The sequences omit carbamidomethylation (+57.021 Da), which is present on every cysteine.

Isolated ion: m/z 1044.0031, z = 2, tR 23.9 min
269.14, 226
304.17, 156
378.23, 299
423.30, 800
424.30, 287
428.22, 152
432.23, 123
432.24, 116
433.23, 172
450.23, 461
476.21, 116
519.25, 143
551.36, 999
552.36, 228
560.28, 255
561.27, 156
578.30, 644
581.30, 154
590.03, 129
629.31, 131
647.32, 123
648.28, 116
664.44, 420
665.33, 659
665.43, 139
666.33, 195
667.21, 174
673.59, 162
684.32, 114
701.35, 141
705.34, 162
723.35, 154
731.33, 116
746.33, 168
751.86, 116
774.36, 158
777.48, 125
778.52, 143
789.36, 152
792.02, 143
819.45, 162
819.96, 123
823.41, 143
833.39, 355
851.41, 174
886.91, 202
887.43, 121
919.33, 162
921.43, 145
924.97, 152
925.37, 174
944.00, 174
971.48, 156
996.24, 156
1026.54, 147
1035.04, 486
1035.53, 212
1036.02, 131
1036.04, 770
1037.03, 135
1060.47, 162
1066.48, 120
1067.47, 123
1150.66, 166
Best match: SNTFQSWSQEDLLQYLK
Assignment confidence: 0.99
PTMs: none | Chemical formula: C94H139N23O31 | Error: -4.4 ppm | Bond coverage: 9 of 16 | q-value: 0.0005 | From protein: Meiotic sister chromatid recombination protein 1 (MSC1, Q03104) | Position in protein: 444-460 | Specificity: one end was not made by the enzyme
Peak annotations: 551.36 is y4+; 423.30 is y3+; 665.33 is b6+; 578.30 is b5+; 1035.04 is precursor-H2O++; 450.23 is b4+; 664.44 is y5+; 833.39 is b7-H2O+; 424.30 is y3+ iso1; 560.28 is b5-H2O+; 552.36 is y4+ iso1; 851.41 is b7+; 433.23 is b4-NH3+; 819.45 is y13++; 921.43 is b8-NH3+; 823.41 is a7+; 777.48 is y6+; 432.23 is b4-H2O+; 647.32 is b6-H2O+; 1066.48 is b9+

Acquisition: Source organism: Saccharomyces cerevisiae. Conditions of this sample: strain: BY4741; material: isolated vacuoles; genotype: vps35 deletion; time: stationary phase. The proteins were cleaved with trypsin. Fragment m/z values are accurate only to about 0.5.